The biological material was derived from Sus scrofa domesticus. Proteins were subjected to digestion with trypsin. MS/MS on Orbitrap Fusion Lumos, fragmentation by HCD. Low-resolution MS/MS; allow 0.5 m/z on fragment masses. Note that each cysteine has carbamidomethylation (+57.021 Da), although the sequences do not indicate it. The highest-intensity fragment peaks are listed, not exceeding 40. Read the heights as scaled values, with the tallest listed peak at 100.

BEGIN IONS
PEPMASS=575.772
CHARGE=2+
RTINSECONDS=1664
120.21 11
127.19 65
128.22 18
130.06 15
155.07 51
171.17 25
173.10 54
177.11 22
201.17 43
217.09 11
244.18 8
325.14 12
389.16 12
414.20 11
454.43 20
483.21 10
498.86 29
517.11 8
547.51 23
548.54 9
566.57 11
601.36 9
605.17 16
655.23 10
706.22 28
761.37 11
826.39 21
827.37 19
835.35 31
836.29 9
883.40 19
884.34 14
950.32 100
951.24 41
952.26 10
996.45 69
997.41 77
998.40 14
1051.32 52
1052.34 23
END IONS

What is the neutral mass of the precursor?
With 1.00728 as the proton mass, (m/z − 1.00728) × 2 = 1149.529 Da.

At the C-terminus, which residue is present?
K, that is, lysine.

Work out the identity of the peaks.
imm F (120.21), y1 (155.07), a2 (173.10), b2 (201.17), y3 (389.16), precursor-H2O++ (566.57), y5 (605.17), y6 (706.22), y7 (835.35), y7 M+1 (836.29), y8 (950.32), y8 M+1 (951.24), b9 (996.45), y9 (1051.32), y9 M+1 (1052.34)

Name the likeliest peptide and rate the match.
- VTDETTDSFK(+8) | 0.99

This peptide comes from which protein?
Collagen alpha-1(XII) chain (COL12A1, A0A4X1UX90), residues 732 to 741; the same sequence is also encoded elsewhere (other genes: 3).

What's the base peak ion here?
The peak at m/z 950.32 comes from y8, that is, the last 8 residues (DETTDSFK), charge 1+.

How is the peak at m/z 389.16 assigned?
m/z 389.16: y3, the last 3 residues (SFK), charge 1+.